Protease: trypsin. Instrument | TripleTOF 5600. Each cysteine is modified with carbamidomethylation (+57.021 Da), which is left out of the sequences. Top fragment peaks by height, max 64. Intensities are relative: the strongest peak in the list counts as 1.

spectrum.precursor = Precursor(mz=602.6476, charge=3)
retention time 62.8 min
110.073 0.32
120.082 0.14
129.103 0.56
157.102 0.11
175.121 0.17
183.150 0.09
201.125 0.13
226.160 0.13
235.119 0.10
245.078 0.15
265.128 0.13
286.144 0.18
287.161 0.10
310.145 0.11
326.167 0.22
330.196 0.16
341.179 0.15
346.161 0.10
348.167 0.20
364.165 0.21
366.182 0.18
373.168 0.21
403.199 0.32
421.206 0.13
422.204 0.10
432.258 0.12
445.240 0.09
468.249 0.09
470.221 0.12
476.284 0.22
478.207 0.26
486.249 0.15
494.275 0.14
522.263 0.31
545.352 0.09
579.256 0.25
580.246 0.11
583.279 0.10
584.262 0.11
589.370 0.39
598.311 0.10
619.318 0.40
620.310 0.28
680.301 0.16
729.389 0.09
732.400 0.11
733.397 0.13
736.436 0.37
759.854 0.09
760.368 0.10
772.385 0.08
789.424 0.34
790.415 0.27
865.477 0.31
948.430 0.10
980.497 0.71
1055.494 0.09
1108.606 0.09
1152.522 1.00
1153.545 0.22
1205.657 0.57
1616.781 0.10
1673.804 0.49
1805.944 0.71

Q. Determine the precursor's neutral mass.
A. 1804.921 Da. Working: subtract the proton mass 1.00728 from the m/z, then multiply by 3.

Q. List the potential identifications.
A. DLKEDPKDEFLSTLR
Match probability: 0.99
Also possible: none found

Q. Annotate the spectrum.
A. 175.121 y1; 476.284 y4; 589.370 y5; 736.436 y6; 865.477 y7; 980.497 y8; 1108.606 y9; 1205.657 y10; 789.424 y13^2+; 486.249 b4; 468.249 b4-H2O; 235.119 b4-NH3^2+; 583.279 b5-H2O; 584.262 b5-NH3; 201.125 a2; 1805.944 parent; 120.082 immonium F
Further peaks fit a co-eluting peptide: KYEPTIGVEVHPLDFTTNCGK, charge 4, m/z 602.05; its peaks: 364.165 y3; 421.206 b3; 478.207 y4; 579.256 y5; 680.301 y6; 732.400 b6; 1616.781 y14; 1673.804 y15